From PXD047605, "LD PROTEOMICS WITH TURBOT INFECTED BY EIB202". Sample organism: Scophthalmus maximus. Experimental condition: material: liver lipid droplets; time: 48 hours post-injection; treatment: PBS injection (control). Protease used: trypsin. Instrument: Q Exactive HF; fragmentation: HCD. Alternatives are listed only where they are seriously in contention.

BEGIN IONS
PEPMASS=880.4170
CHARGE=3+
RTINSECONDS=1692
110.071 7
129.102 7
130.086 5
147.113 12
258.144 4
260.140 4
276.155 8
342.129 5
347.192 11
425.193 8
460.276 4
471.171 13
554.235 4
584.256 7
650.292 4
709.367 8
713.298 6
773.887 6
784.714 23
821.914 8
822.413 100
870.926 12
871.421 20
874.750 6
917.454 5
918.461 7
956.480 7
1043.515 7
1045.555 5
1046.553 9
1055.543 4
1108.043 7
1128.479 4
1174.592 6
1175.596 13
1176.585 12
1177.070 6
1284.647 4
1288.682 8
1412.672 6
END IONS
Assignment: TWHESQMVEVQTQVSH[Carbamidomethyl]NTEALK
Conf.: very low
Neutral mass: 2638.229 Da
Peak annotations:
110.071  Imm-H
129.102  y1-18
130.086  y1-17
147.113  y1
260.140  a2
425.193  b3
460.276  y4
554.235  b4
784.714  y20^3
874.750  p-17^3
956.480  y8
1043.515  y18^2
1055.543  y9
1108.043  y19^2
1128.479  b9
1284.647  y11